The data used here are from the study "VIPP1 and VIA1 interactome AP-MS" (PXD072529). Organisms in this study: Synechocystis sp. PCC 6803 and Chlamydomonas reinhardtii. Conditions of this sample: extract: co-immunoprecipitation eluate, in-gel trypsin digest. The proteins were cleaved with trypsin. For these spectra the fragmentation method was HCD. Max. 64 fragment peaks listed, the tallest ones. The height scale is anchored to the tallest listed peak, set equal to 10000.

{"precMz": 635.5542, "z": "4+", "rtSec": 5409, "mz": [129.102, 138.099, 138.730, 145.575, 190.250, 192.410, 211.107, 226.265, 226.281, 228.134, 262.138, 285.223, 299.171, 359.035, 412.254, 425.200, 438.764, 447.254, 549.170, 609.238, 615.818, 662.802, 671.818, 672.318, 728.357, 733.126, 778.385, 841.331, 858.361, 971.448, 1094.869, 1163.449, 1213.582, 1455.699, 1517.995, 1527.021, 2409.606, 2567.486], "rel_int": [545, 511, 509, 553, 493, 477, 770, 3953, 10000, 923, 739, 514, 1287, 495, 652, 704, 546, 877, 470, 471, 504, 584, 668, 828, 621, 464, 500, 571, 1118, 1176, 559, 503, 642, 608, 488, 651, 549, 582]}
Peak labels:
- 262.138: y2
- 425.200: y3
- 858.361: y6
- 971.448: y7
- 1213.582: y9
- 671.818: y10²⁺
- 1455.699: y11
- 728.357: y11²⁺
- 228.134: b2
- 299.171: b3
- 412.254: b4
- 129.102: y1-H2O
- 841.331: y6-NH3
- 211.107: b2-NH3
- 672.318: y10²⁺ M+1
Top hit: VQALEEANNDLENKIQDW(kyn)YDK (prob. 85%)
Formula: C109H167N29O41; Monoisotopic mass: 2538.1874 Da; Mass error: +0.1 ppm; Intensity explained: 32%; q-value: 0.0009; Source protein: Keratin, type I cytoskeletal 9 (KRT9, P35527); Residues: 171-191; Residues the ladder does not order: V1-Q2, E5-D10, N13-K14, Q16-W18, D20-K21